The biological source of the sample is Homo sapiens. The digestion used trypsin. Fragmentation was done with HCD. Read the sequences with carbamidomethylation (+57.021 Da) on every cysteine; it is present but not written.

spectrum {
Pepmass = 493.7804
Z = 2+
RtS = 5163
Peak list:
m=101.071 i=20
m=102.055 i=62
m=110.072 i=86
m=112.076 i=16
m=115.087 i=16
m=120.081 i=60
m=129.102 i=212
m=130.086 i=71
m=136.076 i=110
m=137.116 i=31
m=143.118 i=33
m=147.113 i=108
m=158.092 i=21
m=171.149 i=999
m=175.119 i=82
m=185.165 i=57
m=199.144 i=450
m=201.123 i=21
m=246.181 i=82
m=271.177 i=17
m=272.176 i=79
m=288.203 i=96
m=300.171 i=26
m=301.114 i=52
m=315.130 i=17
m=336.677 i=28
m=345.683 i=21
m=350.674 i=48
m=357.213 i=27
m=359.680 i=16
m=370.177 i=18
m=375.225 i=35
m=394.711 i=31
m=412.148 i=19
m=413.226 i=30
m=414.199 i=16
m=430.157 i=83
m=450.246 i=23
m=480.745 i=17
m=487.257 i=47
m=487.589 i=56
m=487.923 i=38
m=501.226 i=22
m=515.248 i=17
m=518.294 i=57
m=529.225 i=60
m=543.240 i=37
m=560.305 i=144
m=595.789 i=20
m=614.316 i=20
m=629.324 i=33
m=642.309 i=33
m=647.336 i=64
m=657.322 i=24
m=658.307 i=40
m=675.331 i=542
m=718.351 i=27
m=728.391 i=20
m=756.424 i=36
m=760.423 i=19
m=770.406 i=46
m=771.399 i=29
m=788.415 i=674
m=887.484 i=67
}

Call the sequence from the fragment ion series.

Precursor: m/z 493.7804; charge: 2+; neutral mass: 985.546 Da.

In the y series, reading runs from the C-terminus and begins at water plus a proton (19.018):
y1 147.113: +128.095 = K
y2 246.181: +99.068 = V
y3 375.225: +129.044 = E
y5 560.305: +185.080 = a gap, perhaps A + N, or G + Q
y6 675.331: +115.026 = tentatively D
y7 788.415: +113.084 = L/I
y8 887.484: +99.069 = V
Between the last y ion and the whole peptide (MH+): 99.07 = V

So far the sequence reads VVL[115.026 Da][185.080 Da]EVK, with masses in place of the unread parts. I and L are not distinguished.

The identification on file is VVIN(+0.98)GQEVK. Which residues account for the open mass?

The gap of 115.026 is N(+0.98), calculated 115.027.
The gap of 185.080 is GQ, calculated 185.080.
The whole peptide comes to 985.544 Da, against 985.546 measured.

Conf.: 0.99
Interpreted peaks:
Imm-Q: 101.071
Imm-E: 102.055
y1-H2O: 129.102
y1-NH3: 130.086
y1: 147.113
a2: 171.149
b2: 199.144
y2: 246.181
internal N(+0.98)GQ: 301.114
internal GQE: 315.130
y3-H2O: 357.213
y3: 375.225
y7^2: 394.711
internal IN(+0.98)GQ: 414.199
internal N(+0.98)GQE: 430.157
y5: 560.305
y6-H2O: 657.322
y6-NH3: 658.307
y6: 675.331
y7-H2O: 770.406
y7: 788.415
y8: 887.484